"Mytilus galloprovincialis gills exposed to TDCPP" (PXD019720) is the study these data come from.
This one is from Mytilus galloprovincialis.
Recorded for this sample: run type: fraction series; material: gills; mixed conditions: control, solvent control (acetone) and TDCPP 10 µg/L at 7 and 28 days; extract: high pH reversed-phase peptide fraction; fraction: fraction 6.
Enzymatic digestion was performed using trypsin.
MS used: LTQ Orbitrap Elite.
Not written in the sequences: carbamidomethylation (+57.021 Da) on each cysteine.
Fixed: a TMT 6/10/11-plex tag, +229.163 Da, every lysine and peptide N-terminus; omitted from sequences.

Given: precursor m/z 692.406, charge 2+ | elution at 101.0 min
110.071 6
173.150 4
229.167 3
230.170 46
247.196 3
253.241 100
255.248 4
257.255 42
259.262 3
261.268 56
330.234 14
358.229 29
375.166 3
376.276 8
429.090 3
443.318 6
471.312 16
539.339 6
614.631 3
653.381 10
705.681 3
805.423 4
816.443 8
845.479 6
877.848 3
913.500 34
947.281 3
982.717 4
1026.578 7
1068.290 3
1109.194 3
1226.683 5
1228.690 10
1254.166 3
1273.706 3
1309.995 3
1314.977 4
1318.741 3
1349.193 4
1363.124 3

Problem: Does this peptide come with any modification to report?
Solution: The answer is no.

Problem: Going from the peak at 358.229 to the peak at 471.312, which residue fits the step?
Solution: For a gap of 113.083, the match is leucine or isoleucine (L/I), with residue mass 113.084.

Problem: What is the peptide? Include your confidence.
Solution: QLPYNYK (confidence 99%)

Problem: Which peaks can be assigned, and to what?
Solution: 376.28 is y1, 539.34 is y2, 653.38 is y3, 816.44 is y4, 913.50 is y5, 1026.58 is y6, 358.23 is b1, 471.31 is b2, 845.48 is b5, 330.23 is a1, 443.32 is a2, 375.17 is internal PYN, 230.17 is intact tag

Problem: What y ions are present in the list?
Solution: y1, y2, y3, y4, y5 and y6.

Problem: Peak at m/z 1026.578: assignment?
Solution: The ion at m/z 1026.578 is y6, corresponding to the last 6 residues (LPYNYK), charge 1+.

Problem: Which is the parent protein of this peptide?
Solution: WSC domain-containing protein (AM593_02097, A0A409V772), residues 77 to 83 (other genes whose proteins hold it: 1).

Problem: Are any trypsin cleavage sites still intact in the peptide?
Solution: It has none.